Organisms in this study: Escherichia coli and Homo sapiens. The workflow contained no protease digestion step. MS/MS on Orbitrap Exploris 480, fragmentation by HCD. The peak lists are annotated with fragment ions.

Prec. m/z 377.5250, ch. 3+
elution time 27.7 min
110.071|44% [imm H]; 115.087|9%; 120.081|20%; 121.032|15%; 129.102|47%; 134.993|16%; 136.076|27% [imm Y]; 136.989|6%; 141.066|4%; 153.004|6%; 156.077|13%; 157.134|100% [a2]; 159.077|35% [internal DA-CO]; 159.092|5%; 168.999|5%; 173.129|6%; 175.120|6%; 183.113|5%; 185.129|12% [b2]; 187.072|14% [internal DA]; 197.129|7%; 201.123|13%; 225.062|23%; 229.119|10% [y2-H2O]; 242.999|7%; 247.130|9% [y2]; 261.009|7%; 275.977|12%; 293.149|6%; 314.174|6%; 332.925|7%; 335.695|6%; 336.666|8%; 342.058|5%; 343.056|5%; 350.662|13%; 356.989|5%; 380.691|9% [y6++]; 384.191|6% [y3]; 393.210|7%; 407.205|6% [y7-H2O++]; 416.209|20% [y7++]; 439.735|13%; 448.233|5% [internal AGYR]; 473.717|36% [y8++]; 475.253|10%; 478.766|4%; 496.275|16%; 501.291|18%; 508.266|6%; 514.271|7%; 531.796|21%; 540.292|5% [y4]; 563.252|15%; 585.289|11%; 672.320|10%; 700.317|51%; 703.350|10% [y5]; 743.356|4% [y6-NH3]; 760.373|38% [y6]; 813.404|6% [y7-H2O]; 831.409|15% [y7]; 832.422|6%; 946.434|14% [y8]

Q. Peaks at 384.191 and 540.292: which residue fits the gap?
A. The difference is 156.101, which corresponds to arginine (R), residue mass 156.101.

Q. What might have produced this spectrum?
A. AIDAGYRHID (firm)

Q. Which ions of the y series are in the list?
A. y2, y3, y4, y5, y6, y7 and y8.

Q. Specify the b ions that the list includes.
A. b2.

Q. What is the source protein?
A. Aldo-keto reductase family 1 member B10 (AKR1B10, O60218, Homo sapiens), residues 35 to 44.